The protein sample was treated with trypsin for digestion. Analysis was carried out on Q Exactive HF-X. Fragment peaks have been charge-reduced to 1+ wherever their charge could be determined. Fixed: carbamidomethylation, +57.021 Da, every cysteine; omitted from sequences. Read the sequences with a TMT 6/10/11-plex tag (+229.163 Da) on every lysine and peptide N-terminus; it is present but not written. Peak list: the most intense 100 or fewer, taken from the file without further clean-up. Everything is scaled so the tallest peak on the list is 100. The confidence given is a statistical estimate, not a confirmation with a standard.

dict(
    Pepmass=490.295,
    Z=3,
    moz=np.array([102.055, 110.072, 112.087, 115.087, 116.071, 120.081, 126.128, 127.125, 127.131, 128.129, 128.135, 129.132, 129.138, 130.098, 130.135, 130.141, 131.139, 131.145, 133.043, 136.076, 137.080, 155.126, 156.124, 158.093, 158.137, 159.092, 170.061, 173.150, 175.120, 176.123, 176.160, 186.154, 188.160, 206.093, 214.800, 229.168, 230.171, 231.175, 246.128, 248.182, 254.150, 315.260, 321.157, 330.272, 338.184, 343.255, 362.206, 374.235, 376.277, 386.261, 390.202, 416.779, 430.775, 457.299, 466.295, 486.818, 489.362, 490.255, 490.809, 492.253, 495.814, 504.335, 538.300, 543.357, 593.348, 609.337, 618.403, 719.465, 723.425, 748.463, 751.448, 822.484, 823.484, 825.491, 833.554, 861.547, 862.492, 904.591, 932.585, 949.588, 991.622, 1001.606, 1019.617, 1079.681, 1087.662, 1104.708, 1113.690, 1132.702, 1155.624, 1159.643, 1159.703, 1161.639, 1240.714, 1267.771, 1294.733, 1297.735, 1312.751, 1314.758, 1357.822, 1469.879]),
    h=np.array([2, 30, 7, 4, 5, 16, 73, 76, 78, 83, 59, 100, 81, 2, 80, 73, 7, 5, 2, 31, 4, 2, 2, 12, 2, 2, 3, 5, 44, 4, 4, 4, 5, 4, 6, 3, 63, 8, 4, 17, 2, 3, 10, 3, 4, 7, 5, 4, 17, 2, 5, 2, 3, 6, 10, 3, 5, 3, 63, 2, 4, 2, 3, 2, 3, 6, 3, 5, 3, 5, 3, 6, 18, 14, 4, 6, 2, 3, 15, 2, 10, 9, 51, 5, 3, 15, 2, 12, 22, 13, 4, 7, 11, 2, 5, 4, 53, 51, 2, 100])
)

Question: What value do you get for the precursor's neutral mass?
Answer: From (m/z − 1.00728) × 3 we get 1467.863 Da.

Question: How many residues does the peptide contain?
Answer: Residues: 8.

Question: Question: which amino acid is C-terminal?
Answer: It is arginine (R).

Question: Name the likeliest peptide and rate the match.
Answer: CKLASLYR
Match confidence: 99%

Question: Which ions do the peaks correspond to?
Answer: y1 = 175.120 | y2 = 338.184 | y4 = 538.300 | y5 = 609.337 | y7 = 1079.681 | b1 = 390.202 | b2²⁺ = 374.235 | b3²⁺ = 430.775 | b4²⁺ = 466.295 | y1-NH3 = 158.093 | y2-NH3 = 321.157 | b6-H2O = 1113.690 | a1 = 362.206 | a2 = 719.465 | imm R-NH3 = 112.087 | imm C(cam) = 133.043 | imm Y = 136.076 | tag ion = 230.171 | reporter ion = 126.128 | reporter ion = 127.125 | reporter ion = 127.131 | reporter ion = 128.129 | reporter ion = 128.135 | reporter ion = 129.132 | reporter ion = 129.138 | reporter ion = 130.135 | reporter ion = 130.141 | reporter ion = 131.139 | reporter ion = 131.145 | imm Y isotope = 137.080 | y1 isotope = 176.123 | tag ion isotope = 231.175

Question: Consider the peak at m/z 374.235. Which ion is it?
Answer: The peak at m/z 374.235 is the ion b2²⁺, which here means the first 2 residues (CK), charge 2+.